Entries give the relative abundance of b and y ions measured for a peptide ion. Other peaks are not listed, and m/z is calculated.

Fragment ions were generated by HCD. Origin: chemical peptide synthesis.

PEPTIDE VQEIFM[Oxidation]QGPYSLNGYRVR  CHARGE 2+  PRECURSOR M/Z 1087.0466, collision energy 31
{175.12, 76} y1
{228.13, 50} b2
{274.19, 7} y2
{357.18, 100} b3
{470.26, 23} b4
{641.34, 9} y11²⁺
{705.37, 25} y12²⁺
{852.42, 7} y14²⁺
{908.96, 23} y15²⁺
{964.53, 7} y8
{1037.51, 8} y17²⁺
{1281.67, 10} y11

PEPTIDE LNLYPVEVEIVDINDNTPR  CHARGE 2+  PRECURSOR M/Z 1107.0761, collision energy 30
{228.13, 100} b2
{272.17, 6} y2
{341.22, 65} b3
{487.26, 16} y4
{602.29, 16} y5
{716.33, 15} y6
{829.42, 23} y7
{944.44, 25} y8
{1043.51, 32} y9
{1156.60, 18} y10
{1285.64, 28} y11
{1384.71, 14} y12
{1513.75, 14} y13
{1709.87, 37} y15

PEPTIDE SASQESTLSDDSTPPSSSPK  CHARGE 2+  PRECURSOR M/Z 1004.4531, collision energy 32
{147.11, 1} y1
{159.08, 6} b2
{244.17, 9} y2
{246.11, 2} b3
{331.20, 8} y3
{374.17, 5} b4
{418.23, 4} y4
{503.21, 14} b5
{505.26, 2} y5
{590.24, 4} b6
{602.31, 8} y6
{691.29, 4} b7
{699.37, 100} y7
{800.41, 8} y8
{804.37, 5} b8
{887.45, 10} y9
{891.41, 1} b9
{1002.47, 11} y10
{1006.43, 1} b10
{1117.50, 16} y11
{1121.46, 2} b11
{1204.53, 47} y12
{1309.54, 1} b13
{1317.62, 16} y13
{1418.66, 9} y14
{1505.70, 10} y15
{1634.74, 3} y16

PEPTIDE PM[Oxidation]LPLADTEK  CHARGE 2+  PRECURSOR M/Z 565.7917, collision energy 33
{147.11, 42} y1
{245.10, 100} b2
{276.16, 4} y2
{358.18, 31} b3
{377.20, 21} y3
{387.21, 5} y7²⁺
{492.23, 6} y4
{563.27, 10} y5
{568.32, 5} b5
{639.35, 5} b6
{754.38, 6} b7
{773.40, 92} y7
{886.49, 41} y8
{1033.52, 13} y9

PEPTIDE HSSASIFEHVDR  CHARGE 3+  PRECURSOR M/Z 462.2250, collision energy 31
{175.12, 100} y1
{225.10, 40} b2
{263.64, 59} y4²⁺
{389.21, 56} y3
{401.70, 29} y6²⁺
{458.24, 31} y7²⁺
{470.20, 28} b5
{501.75, 15} y8²⁺
{526.27, 94} y4
{537.27, 39} y9²⁺
{583.28, 61} b6
{624.30, 29} y11²⁺
{655.32, 68} y5
{802.38, 73} y6
{859.39, 16} b8
{1002.50, 16} y8

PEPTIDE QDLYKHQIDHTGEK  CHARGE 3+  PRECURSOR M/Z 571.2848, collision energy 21
{147.11, 1} y1
{244.09, 1} b2
{286.15, 1} y5²⁺
{357.18, 1} b3
{393.20, 1} b6²⁺
{434.22, 1} y4
{457.23, 1} b7²⁺
{464.23, 1} y8²⁺
{513.77, 1} b8²⁺
{520.24, 1} b4
{532.76, 1} y9²⁺
{571.28, 100} y5
{571.29, 100} b9²⁺
{596.81, 1} y10²⁺
{678.34, 1} y11²⁺
{686.31, 1} y6
{734.88, 2} y12²⁺
{783.37, 1} b13²⁺
{792.39, 1} y13²⁺
{799.39, 1} y7
{927.45, 1} y8

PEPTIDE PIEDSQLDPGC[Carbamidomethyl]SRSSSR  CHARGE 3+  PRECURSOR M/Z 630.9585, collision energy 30
{175.12, 1} y1
{211.14, 10} b2
{340.19, 5} b3
{455.21, 5} b4
{497.23, 100} y9²⁺
{542.25, 1} b5
{554.74, 4} y10²⁺
{611.29, 4} y11²⁺
{670.30, 2} b6
{675.31, 3} y12²⁺
{718.83, 11} y13²⁺
{776.34, 10} y14²⁺
{783.39, 1} b7
{840.87, 30} y15²⁺
{896.40, 2} y8
{897.41, 10} y16²⁺
{898.42, 9} b8
{993.45, 3} y9
{995.47, 1} b9

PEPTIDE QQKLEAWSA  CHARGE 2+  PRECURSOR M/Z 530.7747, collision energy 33
{177.09, 100} y2
{257.12, 9} b2
{314.18, 7} b5²⁺
{363.17, 4} y3
{385.22, 3} b3
{402.72, 1} y7²⁺
{442.73, 1} b7²⁺
{486.25, 1} b8²⁺
{498.30, 4} b4
{627.35, 4} b5
{698.38, 8} b6
{804.43, 4} y7
{884.46, 2} b7

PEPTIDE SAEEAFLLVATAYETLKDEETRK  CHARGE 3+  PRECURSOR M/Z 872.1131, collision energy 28
{147.11, 13} y1
{159.08, 16} b2
{288.12, 21} b3
{417.16, 9} b4
{488.20, 17} b5
{635.27, 14} b6
{662.35, 27} y5
{748.35, 14} b7
{792.40, 26} y13²⁺
{827.92, 54} y14²⁺
{877.45, 73} y15²⁺
{933.99, 100} y16²⁺
{990.54, 64} y17²⁺
{1064.07, 78} y18²⁺
{1099.59, 59} y19²⁺
{1164.11, 18} y20²⁺

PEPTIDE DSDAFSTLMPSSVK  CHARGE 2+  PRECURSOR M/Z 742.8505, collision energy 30
{147.11, 4} y1
{203.07, 13} b2
{246.18, 2} y2
{318.09, 62} b3
{333.21, 6} y3
{389.13, 44} b4
{420.25, 3} y4
{517.30, 94} y5
{536.20, 12} b5
{623.23, 3} b6
{648.34, 43} y6
{761.42, 28} y7
{837.36, 1} b8
{862.47, 38} y8
{949.50, 100} y9
{1096.57, 54} y10
{1167.61, 11} y11
{1282.63, 3} y12

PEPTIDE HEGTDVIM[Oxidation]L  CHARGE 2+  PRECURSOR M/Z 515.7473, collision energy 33
{132.10, 9} y1
{267.11, 14} b2
{279.14, 38} y2
{320.14, 2} b6²⁺
{324.13, 1} b3
{376.68, 2} b7²⁺
{392.22, 3} y3
{425.18, 2} b4
{540.20, 32} b5
{639.27, 100} b6
{752.36, 58} b7
{899.39, 5} b8

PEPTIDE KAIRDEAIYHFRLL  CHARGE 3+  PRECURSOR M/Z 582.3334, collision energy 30
{132.10, 11} y1
{200.14, 3} b2
{245.19, 6} y2
{343.21, 81} y5²⁺
{357.20, 4} b6²⁺
{392.72, 26} b7²⁺
{401.29, 12} y3
{424.74, 54} y6²⁺
{449.26, 41} b8²⁺
{469.32, 3} b4
{481.28, 7} y7²⁺
{516.80, 28} y8²⁺
{530.79, 23} b9²⁺
{548.36, 83} y4
{581.32, 6} y9²⁺
{584.35, 9} b5
{599.32, 23} b10²⁺
{685.41, 100} y5
{713.39, 13} b6
{716.89, 5} y11²⁺
{773.43, 16} y12²⁺
{784.43, 43} b7
{808.95, 46} y13²⁺
{848.48, 62} y6
{897.52, 46} b8
{961.56, 5} y7
{1032.60, 4} y8
{1060.58, 27} b9